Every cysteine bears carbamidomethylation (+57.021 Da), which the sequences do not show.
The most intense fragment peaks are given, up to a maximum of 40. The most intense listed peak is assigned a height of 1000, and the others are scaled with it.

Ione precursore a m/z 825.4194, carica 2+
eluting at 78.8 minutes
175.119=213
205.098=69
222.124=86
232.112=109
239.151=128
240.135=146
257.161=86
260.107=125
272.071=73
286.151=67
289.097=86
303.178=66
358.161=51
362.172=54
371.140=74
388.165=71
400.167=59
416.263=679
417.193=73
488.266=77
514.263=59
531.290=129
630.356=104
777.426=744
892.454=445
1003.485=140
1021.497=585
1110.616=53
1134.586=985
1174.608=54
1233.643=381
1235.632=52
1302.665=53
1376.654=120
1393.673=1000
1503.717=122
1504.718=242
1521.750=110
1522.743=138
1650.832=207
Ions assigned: 175.119 -> y1, 303.178 -> y2, 416.263 -> y3, 531.290 -> y4, 630.356 -> y5, 777.426 -> y6, 892.454 -> y7, 1021.497 -> y8, 1134.586 -> y9, 1233.643 -> y10, 1393.673 -> y11, 1521.750 -> y12, 257.161 -> b2, 417.193 -> b3, 286.151 -> y2-NH3, 514.263 -> y4-NH3, 1003.485 -> y8-H2O, 1376.654 -> y11-NH3, 1503.717 -> y12-H2O, 1504.718 -> y12-NH3, 239.151 -> b2-H2O, 240.135 -> b2-NH3, 400.167 -> b3-NH3, 232.112 -> internal CV-CO, 260.107 -> internal CV, 289.097 -> internal QC, 358.161 -> internal LED, 362.172 -> internal DFV, 388.165 -> internal QCV, 1522.743 -> y12+i
Sequence: KQCVLEDFVDLQR
Probability correct: 99%
Alternatives: none in contention
PTMs: only the fixed ones | Molecular formula: C71H116N20O23S | Theoretical neutral mass: 1648.8243 Da | Intensity explained: 90% | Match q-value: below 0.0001 | Order not shown by the fragments: none

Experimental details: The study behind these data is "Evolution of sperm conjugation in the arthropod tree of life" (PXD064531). Sample details: organism: Cuerna striata; material: spermatostyles (pooled from several males); extract: SDS-PAGE gel slice, in-gel tryptic digest; fraction: gel slice 3. The enzyme used for digestion was trypsin. Tandem mass spectra were obtained on Orbitrap Fusion Lumos.